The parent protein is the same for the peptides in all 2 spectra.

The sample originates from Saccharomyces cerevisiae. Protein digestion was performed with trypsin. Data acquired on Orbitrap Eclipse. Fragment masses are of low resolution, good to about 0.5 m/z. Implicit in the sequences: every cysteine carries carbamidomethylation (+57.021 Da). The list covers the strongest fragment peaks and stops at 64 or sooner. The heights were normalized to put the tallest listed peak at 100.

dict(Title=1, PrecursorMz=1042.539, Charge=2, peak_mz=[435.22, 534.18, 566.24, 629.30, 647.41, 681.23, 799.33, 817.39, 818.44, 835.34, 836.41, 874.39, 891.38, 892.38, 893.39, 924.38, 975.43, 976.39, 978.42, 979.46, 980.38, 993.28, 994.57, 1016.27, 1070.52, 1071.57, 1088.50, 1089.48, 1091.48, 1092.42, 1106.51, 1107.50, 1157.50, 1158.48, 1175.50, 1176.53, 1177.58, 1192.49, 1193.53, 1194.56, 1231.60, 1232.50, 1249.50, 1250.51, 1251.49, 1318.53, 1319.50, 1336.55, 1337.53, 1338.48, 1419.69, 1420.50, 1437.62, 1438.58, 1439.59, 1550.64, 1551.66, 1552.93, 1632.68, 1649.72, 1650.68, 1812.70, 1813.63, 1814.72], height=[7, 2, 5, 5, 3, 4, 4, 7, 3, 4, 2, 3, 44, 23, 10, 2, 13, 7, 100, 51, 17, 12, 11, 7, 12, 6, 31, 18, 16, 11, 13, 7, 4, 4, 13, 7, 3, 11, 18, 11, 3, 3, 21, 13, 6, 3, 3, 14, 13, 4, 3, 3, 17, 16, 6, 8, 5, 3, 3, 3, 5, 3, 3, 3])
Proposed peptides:
  FSSVIITSGTISPLDMYPR [confident]
Peak identities: 435.22 y3 | 534.18 b5 | 566.24 y4 | 629.30 b6-H2O | 647.41 b6 | 681.23 y5 | 817.39 b8-H2O | 818.44 b8-H2O iso1 | 835.34 b8 | 836.41 b8 iso1 | 891.38 y7 | 975.43 b10-H2O | 976.39 b10-H2O iso1 | 978.42 y8 | 979.46 y8 iso1 | 1088.50 b11-H2O | 1089.48 b11-H2O iso1 | 1091.48 y9 | 1092.42 y9 iso1 | 1106.51 b11 | 1107.50 b11 iso1 | 1175.50 b12-H2O or y10-NH3 | 1192.49 y10 | 1193.53 b12 | 1194.56 b12 iso1 | 1231.60 y11-H2O | 1232.50 y11-NH3 | 1249.50 y11 | 1250.51 y11 iso1 | 1318.53 y12-H2O | 1336.55 y12 | 1337.53 y12 iso1 | 1419.69 y13-H2O | 1420.50 y13-NH3 | 1437.62 y13 | 1438.58 y13 iso1 | 1550.64 y14 | 1551.66 y14 iso1 | 1632.68 b16-NH3 | 1649.72 b16 | 1812.70 b17 | 1813.63 b17 iso1

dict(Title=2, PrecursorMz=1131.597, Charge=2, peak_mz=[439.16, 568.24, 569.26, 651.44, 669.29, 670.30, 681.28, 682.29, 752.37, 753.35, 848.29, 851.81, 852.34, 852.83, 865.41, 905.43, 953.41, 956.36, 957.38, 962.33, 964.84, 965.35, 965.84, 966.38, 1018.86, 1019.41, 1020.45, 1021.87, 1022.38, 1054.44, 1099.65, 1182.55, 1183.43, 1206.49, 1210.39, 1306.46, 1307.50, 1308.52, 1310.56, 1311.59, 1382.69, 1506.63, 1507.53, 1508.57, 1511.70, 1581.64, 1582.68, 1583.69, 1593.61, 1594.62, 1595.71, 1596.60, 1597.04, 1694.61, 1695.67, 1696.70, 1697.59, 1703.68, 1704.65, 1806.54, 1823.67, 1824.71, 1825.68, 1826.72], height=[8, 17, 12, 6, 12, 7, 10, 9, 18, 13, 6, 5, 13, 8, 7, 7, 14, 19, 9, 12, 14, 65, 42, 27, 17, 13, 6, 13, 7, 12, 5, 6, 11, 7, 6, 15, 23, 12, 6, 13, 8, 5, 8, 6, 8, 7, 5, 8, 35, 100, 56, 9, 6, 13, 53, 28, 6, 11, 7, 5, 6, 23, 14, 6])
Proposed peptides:
  LILVETPDAQETSLALETYR [confident]
Peak identities: 568.24 b5 or y4 | 651.44 b6-H2O | 669.29 b6 | 681.28 y5 | 752.37 y6 | 848.29 y7-NH3 | 865.41 y7 | 962.33 y17^2 | 1018.86 y18^2 | 1182.55 y10 | 1581.64 b15 | 1582.68 b15 iso1 | 1593.61 y14 | 1694.61 y15

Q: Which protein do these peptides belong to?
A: General transcription and DNA repair factor IIH helicase subunit XPD/RAD3 (RAD3, P06839).

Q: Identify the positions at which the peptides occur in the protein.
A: FSSVIITSGTISPLDMYPR (453-471), LILVETPDAQETSLALETYR (568-587).

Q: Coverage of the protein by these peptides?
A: covered=39; length=778 residues; coverage=5%